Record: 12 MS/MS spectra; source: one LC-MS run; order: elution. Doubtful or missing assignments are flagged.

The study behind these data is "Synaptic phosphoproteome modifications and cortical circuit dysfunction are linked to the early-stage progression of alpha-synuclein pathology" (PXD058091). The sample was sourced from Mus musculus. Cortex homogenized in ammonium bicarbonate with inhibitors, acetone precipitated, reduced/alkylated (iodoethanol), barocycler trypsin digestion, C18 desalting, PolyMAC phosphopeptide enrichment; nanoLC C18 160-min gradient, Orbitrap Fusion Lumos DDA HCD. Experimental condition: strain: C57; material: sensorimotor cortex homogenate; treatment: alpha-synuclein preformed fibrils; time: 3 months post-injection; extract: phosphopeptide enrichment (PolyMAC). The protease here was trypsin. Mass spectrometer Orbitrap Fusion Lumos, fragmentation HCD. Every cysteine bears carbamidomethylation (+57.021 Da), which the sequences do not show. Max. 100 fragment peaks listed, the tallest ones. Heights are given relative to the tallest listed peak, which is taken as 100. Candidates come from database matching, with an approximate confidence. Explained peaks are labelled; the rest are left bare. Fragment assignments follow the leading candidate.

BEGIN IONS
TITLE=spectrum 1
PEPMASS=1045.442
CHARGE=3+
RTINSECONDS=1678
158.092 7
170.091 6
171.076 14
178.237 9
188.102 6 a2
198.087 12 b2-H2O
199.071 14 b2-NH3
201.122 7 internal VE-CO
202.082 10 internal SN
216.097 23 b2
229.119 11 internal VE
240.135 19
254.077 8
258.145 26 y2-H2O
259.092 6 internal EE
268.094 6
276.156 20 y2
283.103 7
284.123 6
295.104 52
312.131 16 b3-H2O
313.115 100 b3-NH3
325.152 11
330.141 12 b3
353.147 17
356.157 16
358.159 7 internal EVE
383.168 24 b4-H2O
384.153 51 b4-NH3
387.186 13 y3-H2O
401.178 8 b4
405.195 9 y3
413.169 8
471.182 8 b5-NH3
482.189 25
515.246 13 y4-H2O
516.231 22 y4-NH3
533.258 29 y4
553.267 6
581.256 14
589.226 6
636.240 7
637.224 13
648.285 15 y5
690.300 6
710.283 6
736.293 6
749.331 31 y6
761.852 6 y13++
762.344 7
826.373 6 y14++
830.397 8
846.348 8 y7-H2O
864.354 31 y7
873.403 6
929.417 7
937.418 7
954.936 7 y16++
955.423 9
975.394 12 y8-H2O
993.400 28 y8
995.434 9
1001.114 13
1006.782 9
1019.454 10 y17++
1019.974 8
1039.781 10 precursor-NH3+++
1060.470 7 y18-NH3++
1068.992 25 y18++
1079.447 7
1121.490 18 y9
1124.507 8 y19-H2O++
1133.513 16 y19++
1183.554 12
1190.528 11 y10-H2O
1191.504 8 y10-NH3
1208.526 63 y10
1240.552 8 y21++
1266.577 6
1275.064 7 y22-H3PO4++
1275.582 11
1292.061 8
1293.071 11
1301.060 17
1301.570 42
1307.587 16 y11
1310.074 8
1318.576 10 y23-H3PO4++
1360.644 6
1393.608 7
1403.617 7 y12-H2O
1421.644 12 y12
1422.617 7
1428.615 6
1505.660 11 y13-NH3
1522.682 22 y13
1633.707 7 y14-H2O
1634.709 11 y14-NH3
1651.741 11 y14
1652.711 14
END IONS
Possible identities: {"QSNASS[+79.9663]DVEVEEKETNVSKEDTDQEEK": "98%"}
Modifications: phosphorylation on S6
Residues the ladder does not order: Q1-S2, S5-S6, D7-V8, E12-K13, E26-K27

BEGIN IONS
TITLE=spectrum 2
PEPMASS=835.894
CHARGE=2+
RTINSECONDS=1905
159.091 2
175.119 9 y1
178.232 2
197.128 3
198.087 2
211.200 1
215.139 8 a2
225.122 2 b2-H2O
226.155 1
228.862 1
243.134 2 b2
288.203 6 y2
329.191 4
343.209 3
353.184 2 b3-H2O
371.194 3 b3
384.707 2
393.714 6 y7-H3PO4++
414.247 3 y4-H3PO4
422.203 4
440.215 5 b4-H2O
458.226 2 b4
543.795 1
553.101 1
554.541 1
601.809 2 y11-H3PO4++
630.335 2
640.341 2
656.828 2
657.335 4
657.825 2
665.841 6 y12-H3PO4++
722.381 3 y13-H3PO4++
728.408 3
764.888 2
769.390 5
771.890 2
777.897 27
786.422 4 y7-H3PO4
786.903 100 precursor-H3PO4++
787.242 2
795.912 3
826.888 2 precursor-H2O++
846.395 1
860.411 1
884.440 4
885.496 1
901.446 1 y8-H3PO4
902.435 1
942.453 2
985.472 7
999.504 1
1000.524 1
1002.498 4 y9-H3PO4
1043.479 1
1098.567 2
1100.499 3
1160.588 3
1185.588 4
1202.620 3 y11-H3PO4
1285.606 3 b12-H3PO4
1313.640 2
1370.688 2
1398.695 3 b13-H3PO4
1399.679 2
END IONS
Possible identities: {"EIQSITDESRGS[+79.9663]IR": "70%", "EIQSITDES[+79.9663]RGSIR": "25%"}

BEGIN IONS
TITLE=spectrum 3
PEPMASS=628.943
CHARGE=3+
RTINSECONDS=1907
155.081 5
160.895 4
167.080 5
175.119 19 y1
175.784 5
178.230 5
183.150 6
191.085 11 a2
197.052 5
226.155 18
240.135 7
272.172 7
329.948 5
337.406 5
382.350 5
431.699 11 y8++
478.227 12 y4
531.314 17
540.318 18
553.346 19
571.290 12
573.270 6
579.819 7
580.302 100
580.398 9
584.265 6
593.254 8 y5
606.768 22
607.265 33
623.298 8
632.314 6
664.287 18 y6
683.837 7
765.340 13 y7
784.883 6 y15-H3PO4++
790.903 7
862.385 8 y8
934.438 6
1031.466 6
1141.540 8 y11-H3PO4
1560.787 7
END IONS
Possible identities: {"SMSDPKPLS[+79.9663]PTADESSR": "90%", "SMS[+79.9663]DPKPLSPTADESSR": "5%"}
Modifications: phosphorylation on S9
Residues the ladder does not order: S1-S9, E14-S16

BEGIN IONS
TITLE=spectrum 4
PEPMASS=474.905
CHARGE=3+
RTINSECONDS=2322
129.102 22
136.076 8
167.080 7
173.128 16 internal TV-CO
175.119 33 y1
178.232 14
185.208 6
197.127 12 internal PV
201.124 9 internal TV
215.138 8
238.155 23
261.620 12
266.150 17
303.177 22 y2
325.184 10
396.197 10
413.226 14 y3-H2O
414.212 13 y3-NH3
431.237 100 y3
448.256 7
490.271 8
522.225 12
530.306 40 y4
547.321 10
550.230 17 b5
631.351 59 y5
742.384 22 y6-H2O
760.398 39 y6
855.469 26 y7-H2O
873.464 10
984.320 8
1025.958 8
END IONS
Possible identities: {"VSS[+79.9663]PVLETVQQR": "75%", "VS[+79.9663]SPVLETVQQR": "25%"}

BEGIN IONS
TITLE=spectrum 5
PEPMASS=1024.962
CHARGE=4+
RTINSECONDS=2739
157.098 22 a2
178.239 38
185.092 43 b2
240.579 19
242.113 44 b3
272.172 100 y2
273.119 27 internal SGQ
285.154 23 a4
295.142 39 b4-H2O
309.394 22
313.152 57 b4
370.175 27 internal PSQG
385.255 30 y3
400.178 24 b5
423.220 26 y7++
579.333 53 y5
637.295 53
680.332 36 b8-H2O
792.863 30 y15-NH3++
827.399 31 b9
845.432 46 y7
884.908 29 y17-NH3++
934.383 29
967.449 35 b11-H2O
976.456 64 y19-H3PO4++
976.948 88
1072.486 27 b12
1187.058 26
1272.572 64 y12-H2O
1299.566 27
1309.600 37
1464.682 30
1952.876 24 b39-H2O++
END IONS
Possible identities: {"SPGASGQLEASSPSQGSVEYKPS[+79.9663]PSPVDAGDSDHEGHIPR": "35%", "SPGASGQLEASSPSQGSVEYKPSPS[+79.9663]PVDAGDSDHEGHIPR": "30%", "SPGASGQLEASSPSQGSVEYKPSPSPVDAGDS[+79.9663]DHEGHIPR": "20%", "something else": "15%"}

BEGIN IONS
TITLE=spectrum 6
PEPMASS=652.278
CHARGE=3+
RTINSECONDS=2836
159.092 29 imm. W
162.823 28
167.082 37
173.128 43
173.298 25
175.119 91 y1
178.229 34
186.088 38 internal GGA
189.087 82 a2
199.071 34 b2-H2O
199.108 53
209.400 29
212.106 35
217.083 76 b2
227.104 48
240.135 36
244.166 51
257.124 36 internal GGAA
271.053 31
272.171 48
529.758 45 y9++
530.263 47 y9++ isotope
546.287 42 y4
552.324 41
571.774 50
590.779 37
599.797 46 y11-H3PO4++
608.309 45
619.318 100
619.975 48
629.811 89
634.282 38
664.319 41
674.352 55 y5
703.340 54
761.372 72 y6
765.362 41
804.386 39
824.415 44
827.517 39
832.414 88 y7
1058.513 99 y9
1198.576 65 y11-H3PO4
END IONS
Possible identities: {"SEGGAAWGT[+79.9663]PEASQEELR": "90%"}
Modifications: phosphorylation on T9
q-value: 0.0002
Residues the ladder does not order: S1-E2, G3-T9, P10-E11, E15-L17

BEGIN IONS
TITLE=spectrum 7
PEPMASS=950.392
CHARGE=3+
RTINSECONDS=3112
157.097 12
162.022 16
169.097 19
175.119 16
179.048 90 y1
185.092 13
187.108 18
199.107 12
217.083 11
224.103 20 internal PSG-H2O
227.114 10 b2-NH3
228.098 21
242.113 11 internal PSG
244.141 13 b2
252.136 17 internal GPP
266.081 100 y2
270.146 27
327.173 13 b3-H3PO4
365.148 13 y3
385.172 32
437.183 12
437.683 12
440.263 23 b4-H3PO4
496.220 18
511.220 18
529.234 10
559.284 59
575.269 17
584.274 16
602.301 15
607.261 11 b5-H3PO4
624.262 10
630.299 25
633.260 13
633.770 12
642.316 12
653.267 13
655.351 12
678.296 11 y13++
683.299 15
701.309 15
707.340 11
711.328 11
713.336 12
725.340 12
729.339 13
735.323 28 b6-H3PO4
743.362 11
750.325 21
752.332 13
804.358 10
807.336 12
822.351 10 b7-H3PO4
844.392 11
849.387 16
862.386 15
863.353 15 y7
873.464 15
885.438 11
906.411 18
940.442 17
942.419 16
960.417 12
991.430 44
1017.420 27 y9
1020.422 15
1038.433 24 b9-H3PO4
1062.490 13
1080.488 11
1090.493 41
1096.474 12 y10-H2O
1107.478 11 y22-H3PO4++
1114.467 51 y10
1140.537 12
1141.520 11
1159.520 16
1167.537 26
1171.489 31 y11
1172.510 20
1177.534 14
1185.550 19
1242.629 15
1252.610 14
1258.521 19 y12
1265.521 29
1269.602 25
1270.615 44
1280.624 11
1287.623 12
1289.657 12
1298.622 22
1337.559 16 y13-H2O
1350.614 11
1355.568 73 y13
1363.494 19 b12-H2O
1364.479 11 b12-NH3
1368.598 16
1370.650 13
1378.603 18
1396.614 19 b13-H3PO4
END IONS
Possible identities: {"SRT[+79.9663]LS[+79.9663]QSSESGTLPSGPPGHTMEVSC": "30%", "SRT[+79.9663]LSQS[+79.9663]SESGTLPSGPPGHTMEVSC": "30%", "S[+79.9663]RTLS[+79.9663]QSSESGTLPSGPPGHTMEVSC": "10%", "SRT[+79.9663]LSQSS[+79.9663]ESGTLPSGPPGHTMEVSC": "10%", "something else": "20%"}

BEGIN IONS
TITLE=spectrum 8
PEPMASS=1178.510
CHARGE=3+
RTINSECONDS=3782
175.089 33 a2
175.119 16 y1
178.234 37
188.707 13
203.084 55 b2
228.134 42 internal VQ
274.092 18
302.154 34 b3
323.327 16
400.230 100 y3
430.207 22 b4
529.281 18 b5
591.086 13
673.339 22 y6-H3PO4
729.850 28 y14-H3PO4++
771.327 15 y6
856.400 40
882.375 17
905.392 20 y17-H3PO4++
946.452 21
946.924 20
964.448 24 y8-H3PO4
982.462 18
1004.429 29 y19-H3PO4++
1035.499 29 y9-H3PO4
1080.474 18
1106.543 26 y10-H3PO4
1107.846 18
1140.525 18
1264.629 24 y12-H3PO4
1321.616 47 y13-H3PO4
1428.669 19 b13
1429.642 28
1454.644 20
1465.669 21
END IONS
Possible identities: {"AMVQVSDQTMHSIPTS[+79.9663]PSHGSAAAYQGFS[+79.9663]PQR": "75%", "AMVQVSDQTMHSIPTSPS[+79.9663]HGSAAAYQGFS[+79.9663]PQR": "10%", "something else": "15%"}

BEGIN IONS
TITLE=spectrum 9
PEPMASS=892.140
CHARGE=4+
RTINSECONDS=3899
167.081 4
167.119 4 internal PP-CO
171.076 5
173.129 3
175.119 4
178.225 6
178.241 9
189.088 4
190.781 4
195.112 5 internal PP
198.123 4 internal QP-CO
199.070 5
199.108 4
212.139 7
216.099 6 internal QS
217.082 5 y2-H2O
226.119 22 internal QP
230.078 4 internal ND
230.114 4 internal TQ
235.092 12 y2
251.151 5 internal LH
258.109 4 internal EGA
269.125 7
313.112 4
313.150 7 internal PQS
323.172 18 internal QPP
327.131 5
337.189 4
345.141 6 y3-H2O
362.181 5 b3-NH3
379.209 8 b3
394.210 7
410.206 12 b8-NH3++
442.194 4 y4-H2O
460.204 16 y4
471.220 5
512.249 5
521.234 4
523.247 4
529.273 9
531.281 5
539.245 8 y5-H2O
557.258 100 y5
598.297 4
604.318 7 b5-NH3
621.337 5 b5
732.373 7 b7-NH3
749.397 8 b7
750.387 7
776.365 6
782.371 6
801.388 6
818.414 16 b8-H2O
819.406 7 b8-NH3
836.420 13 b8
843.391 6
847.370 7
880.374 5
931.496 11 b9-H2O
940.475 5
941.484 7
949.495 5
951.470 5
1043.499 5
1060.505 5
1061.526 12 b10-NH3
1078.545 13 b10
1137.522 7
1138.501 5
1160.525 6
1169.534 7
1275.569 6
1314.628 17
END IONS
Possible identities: {"QLHIEGASLELSDDDTESKTS[+79.9663]DVNDTQPPQSE": "20%", "QLHIEGASLELSDDDTES[+79.9663]KTSDVNDTQPPQSE": "20%", "QLHIEGASLELS[+79.9663]DDDTESKTSDVNDTQPPQSE": "20%", "QLHIEGASLELSDDDT[+79.9663]ESKTSDVNDTQPPQSE": "10%", "something else": "30%"}

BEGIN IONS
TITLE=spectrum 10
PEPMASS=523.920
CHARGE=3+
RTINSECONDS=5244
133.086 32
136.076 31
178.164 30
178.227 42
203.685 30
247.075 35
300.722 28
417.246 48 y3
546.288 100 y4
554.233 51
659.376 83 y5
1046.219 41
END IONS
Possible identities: {"GLS[+79.9663]LTETELEELR": "40%", "GLSLT[+79.9663]ETELEELR": "30%", "GLSLTET[+79.9663]ELEELR": "15%"}

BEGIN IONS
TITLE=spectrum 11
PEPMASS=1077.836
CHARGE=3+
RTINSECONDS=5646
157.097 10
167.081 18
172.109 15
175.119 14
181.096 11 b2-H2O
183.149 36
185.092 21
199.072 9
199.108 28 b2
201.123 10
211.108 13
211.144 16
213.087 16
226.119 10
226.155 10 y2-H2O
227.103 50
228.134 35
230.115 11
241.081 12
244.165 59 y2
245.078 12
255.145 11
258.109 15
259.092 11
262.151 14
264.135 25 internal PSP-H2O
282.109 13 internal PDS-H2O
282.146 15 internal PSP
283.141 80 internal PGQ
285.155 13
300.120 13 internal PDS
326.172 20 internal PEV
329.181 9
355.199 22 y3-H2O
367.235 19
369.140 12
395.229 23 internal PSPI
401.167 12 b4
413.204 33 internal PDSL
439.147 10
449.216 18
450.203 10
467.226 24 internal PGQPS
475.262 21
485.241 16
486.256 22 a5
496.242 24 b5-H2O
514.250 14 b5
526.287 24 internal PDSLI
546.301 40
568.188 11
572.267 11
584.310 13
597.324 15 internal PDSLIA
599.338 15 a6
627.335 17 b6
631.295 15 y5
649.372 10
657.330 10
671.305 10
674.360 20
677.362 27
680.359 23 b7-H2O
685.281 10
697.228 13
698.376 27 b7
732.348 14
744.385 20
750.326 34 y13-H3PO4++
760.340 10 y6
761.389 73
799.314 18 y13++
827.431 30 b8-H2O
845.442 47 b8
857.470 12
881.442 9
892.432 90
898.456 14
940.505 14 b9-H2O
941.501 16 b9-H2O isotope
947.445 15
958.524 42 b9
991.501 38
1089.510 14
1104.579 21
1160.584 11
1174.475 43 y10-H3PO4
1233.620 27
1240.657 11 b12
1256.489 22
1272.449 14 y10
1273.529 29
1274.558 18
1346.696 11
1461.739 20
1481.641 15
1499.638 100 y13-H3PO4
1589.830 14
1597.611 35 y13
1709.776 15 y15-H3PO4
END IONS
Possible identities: {"TPDSLIAFIPGQPSPIPEVSEES[+79.9663]EEEEPK": "70%", "TPDSLIAFIPGQPSPIPEVS[+79.9663]EESEEEEPK": "25%"}

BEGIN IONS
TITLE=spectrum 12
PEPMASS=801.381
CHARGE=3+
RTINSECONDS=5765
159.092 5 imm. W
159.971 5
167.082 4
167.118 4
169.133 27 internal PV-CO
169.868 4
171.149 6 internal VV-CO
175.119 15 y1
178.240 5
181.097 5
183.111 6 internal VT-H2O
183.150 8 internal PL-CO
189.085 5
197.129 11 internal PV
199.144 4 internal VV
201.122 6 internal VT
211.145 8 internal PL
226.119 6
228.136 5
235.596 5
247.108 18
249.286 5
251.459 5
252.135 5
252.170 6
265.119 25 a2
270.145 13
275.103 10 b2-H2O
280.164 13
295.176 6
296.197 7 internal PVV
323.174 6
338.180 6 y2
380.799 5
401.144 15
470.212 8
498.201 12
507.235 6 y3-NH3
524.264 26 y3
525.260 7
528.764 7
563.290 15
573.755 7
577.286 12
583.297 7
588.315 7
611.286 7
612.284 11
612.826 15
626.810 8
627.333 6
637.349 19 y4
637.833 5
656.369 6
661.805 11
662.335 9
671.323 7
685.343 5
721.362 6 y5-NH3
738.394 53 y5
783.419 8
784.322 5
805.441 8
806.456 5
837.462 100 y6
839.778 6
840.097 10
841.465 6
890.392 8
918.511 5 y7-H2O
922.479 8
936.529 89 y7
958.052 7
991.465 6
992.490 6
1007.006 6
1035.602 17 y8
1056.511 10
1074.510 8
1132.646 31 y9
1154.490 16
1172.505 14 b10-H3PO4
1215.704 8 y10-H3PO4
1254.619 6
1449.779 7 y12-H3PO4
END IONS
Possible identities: {"EYGS[+79.9663]PLKAYT[+79.9663]PVVVTLWYR": "90%", "EYGS[+79.9663]PLKAY[+79.9663]TPVVVTLWYR": "5%"}
Modifications: phosphorylation on S4 and phosphorylation on T10
Residues the ladder does not order: E1-T10